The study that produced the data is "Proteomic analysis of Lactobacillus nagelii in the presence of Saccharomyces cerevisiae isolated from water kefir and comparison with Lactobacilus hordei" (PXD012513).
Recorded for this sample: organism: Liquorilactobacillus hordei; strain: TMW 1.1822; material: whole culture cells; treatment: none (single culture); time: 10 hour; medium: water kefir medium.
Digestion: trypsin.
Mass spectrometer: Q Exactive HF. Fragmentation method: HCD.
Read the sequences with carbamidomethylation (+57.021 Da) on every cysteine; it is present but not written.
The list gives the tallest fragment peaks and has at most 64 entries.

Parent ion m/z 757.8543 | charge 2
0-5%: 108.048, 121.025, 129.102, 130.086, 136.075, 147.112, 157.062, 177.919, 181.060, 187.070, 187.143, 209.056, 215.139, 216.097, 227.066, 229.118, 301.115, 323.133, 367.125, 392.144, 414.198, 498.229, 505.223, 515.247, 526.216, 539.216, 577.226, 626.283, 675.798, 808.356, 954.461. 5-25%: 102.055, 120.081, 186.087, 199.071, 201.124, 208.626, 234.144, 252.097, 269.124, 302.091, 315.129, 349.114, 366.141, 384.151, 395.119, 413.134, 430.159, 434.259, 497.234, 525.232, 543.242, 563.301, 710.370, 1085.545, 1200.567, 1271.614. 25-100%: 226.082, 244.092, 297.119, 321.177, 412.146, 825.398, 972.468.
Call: ENADIFDFELSSK, confident
Elemental formula: C67H99N15O25
Matched intensity: 79%
Bond coverage: 11 of 12
Protein's organism: Liquorilactobacillus hordei
Order not fixed by the main ion series: E1-N2
Fragment assignments: y1 147.112; y2 234.144; y3 321.177; y4 434.259; y5 563.301; y6 710.370; y7 825.398; y8 972.468; y9 1085.545; y10 1200.567; y11 1271.614; b2 244.092; b3 315.129; b4 430.159; b5 543.242; y1-H2O 129.102; y1-NH3 130.086; y8-H2O 954.461; b2-H2O 226.082; b2-NH3 227.066; b3-H2O 297.119; b4-H2O 412.146; b4-NH3 413.134; b5-H2O 525.232; b5-NH3 526.216; a1 102.055; a2 216.097; a5 515.247; NA internal 186.087; AD internal 187.070; LS internal 201.124; DI internal 229.118; NAD internal 301.115; DFE internal 392.144; NADI internal 414.198; FDFE internal 539.216; Imm-F 120.081